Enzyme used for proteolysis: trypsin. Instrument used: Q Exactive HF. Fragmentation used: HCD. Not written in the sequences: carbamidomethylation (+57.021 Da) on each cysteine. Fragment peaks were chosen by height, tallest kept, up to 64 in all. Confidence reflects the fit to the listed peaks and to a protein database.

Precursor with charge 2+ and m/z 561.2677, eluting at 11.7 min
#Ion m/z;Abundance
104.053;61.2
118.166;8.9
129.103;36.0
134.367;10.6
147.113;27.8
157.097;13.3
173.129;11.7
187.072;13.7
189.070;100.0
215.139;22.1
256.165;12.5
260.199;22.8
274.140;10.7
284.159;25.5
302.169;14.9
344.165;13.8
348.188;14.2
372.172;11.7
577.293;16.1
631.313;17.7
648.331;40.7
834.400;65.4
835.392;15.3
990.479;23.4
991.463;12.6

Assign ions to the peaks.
{"147.11": "y1 +K", "348.19": "y3 +NS", "577.29": "y5 +TQ", "648.33": "y6 +A", "834.40": "y8 +GE", "990.48": "y10 +GV", "189.07": "b2 +MG", "129.10": "y1-18", "631.31": "y6-17", "157.10": "internal-GV", "187.07": "internal-GE", "104.05": "Imm-M"}

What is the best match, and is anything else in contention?
MGVGEATQNSK
Match probability: 99%

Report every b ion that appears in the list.
b2.